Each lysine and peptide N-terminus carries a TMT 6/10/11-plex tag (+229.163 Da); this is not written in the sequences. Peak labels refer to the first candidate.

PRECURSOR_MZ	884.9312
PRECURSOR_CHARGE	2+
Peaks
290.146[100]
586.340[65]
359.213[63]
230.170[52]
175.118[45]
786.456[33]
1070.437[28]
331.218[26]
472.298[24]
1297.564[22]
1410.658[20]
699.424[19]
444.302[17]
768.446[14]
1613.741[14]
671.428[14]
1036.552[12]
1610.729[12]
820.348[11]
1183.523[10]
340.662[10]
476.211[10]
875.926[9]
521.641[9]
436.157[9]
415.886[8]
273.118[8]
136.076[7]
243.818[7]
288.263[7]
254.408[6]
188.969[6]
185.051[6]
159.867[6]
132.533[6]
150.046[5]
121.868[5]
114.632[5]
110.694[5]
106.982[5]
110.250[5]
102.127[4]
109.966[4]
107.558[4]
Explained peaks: 175.118 is y(1) +R | 290.146 is y(2) +D | 476.211 is y(4) +AD | 820.348 is y(7) +SQE | 1070.437 is y(9) +SY | 1183.523 is y(10) +I | 1297.564 is y(11) +N | 1410.658 is y(12) +I | 359.213 is b(1) +E | 472.298 is b(2) +I | 586.340 is b(3) +N | 699.424 is b(4) +I | 786.456 is b(5) +S | 1036.552 is b(7) +YS | 273.118 is y(2)-NH3 | 768.446 is b(5)-H2O | 331.218 is a(1) | 444.302 is a(2) | 671.428 is a(4) | 875.926 is prec-H2O++ | 136.076 is immonium Y | 230.170 is cleaved tag
Sequence: EINISYSQEADDR, 99%
Theoretical neutral mass: 1767.8478 Da | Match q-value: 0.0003 | Protein match: Alkylglycerone-phosphate synthase (AGPS, A0A8C0SXK7) | Species: Canis lupus | Order not fixed by the main ion series: Q8-E9, A10-D11

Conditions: Organism: Canis lupus familiaris. The sample: strain: MDCK-II. The proteins were cleaved with trypsin. What were the spectra measured on? Orbitrap Fusion Lumos.